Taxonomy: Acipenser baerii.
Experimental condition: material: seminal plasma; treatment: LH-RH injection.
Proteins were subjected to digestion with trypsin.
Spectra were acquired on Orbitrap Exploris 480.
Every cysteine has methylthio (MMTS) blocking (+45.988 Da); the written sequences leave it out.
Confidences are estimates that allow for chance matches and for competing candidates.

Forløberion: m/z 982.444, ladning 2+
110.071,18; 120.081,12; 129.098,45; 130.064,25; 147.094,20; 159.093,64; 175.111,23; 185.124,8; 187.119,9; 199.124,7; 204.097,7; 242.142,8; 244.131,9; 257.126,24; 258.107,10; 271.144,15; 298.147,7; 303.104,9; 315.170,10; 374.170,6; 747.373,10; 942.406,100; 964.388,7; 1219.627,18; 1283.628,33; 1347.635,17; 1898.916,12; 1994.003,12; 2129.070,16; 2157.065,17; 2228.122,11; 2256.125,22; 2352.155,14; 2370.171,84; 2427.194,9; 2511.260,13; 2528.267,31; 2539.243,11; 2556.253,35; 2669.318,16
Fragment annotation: 159.093 (W immonium); 244.131 (y2-NH3+); 303.104 (b2+); 747.373 (y6+); 1283.628 (y11-CH4SO+); 1347.635 (y11+)
Candidate peptides: {"(+42.01)-MEWKPM(+15.99)EINPEM(+15.99)LNK": 0.60}
Observed mass: 1962.873 Da